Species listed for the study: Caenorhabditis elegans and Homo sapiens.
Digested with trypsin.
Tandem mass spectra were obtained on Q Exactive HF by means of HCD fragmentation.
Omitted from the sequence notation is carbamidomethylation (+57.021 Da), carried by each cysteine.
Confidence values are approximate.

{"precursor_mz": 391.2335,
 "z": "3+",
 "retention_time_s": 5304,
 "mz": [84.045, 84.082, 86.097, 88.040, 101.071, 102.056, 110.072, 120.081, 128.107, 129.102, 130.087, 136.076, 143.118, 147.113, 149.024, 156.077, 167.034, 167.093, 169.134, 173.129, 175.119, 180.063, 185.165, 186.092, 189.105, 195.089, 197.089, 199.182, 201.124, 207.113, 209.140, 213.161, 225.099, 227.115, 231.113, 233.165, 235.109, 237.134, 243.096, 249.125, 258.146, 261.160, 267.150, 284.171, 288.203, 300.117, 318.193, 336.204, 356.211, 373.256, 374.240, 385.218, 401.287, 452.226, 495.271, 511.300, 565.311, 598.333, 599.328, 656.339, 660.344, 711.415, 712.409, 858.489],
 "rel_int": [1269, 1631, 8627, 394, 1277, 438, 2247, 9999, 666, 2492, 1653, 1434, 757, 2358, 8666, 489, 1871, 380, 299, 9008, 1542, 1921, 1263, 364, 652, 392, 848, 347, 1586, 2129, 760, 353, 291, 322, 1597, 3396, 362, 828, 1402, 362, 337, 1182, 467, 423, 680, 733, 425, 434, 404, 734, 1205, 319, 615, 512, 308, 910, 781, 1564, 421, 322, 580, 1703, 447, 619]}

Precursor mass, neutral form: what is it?
1170.679 Da, the result of (m/z minus 1.00728) times 3.

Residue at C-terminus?
The residue is lysine (K).

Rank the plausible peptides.
#1 TVLFLSHGGLK (secure, 99%)

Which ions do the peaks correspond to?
[(84.082, "imm. K-NH3"), (86.097, "imm. L/I"), (110.072, "imm. H"), (120.081, "imm. F"), (129.102, "y(1)-H2O"), (130.087, "y(1)-NH3"), (147.113, "y(1)"), (167.093, "HG-CO internal"), (173.129, "a(2)"), (185.165, "VL-CO internal"), (195.089, "HG internal"), (201.124, "b(2)"), (213.161, "VL internal"), (225.099, "SH internal"), (233.165, "LF-CO internal"), (261.160, "LF internal"), (356.211, "y(7)^2+"), (374.240, "y(4)"), (511.300, "y(5)"), (598.333, "y(6)"), (711.415, "y(7)"), (858.489, "y(8)")]

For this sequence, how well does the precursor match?
m/z calculated: 391.2326. Resulting error: +2.2 ppm.

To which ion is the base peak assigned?
That's imm. F at m/z 120.081, in other words the immonium ion of phenylalanine.

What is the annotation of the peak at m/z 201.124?
That peak, m/z 201.124, is b(2): the first 2 residues (TV), charge 1+.

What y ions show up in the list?
y1, y4, y5, y6, y7 and y8.